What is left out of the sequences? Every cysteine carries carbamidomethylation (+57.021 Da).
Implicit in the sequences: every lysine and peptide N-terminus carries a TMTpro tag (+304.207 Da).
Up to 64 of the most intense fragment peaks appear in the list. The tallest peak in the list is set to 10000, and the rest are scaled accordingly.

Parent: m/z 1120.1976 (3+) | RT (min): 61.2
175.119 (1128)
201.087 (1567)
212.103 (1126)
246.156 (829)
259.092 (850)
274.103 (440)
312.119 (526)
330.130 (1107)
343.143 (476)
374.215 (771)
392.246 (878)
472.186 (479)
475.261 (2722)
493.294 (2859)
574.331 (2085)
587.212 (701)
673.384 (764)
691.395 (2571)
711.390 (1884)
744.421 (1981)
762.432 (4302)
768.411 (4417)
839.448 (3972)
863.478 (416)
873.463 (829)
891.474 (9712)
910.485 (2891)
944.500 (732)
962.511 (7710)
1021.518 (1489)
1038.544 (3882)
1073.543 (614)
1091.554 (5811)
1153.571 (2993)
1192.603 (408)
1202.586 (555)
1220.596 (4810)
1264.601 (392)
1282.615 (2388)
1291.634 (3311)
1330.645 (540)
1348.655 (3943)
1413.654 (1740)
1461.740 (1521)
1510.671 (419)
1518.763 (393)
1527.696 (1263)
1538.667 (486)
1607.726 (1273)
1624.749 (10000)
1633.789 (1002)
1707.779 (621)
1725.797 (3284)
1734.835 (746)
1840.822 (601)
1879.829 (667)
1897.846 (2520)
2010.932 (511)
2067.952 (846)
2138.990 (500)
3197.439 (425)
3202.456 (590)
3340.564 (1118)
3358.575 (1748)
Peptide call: STPTAEAEEAGIGDTPNMEDQAAGHVTQAR (confidence 0.99)
Formula: C131[13C]7H221N39[15N]2O54S
Monoisotopic mass: 3357.5704 Da
Cleavages seen: 28 of 29
Source protein: Isoform Tau-C of Microtubule-associated protein tau (Mapt, P19332-3)
Taxon: Rattus norvegicus
Measured neutral mass: 3357.571 Da
Fragment matches: 175.119 [y1], 201.087 [int. AE], 212.103 [int. PN], 246.156 [y2], 259.092 [int. EE], 274.103 [int. GDT], 312.119 [int. EAE-H2O], 330.130 [int. EAE], 343.143 [int. PNM], 374.215 [y3], 392.246 [b1], 472.186 [int. PNME], 475.261 [y4], 493.294 [b2], 574.331 [y5], 587.212 [int. PNMED], 673.384 [b4-H2O], 691.395 [b4], 711.390 [y6], 744.421 [b5-H2O], 762.432 [b5], 768.411 [y7], 839.448 [y8], 863.478 [a6], 873.463 [b6-H2O], 891.474 [b6], 910.485 [y9], 944.500 [b7-H2O], 962.511 [b7], 1021.518 [y10-NH3], 1038.544 [y10], 1073.543 [b8-H2O], 1091.554 [b8], 1153.571 [y11], 1192.603 [a9], 1202.586 [b9-H2O], 1220.596 [b9], 1264.601 [y12-H2O], 1282.615 [y12], 1291.634 [b10], 1330.645 [b11-H2O], 1348.655 [b11], 1413.654 [y13], 1461.740 [b12], 1510.671 [y14-NH3], 1518.763 [b13], 1527.696 [y14], 1607.726 [y15-NH3], 1624.749 [y15], 1633.789 [b14], 1707.779 [y16-H2O], 1725.797 [y16], 1734.835 [b15], 1840.822 [y17], 1879.829 [y18-H2O], 1897.846 [y18], 2010.932 [y19], 2067.952 [y20], 2138.990 [y21], 3358.575 [precursor]

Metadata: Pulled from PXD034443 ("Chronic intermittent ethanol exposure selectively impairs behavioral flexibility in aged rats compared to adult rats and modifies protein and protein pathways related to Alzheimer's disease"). The sample comes from Rattus norvegicus. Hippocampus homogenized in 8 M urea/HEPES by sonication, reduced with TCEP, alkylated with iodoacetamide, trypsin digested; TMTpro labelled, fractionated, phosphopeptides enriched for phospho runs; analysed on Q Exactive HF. Digestion protease: trypsin. Spectra from Q Exactive HF.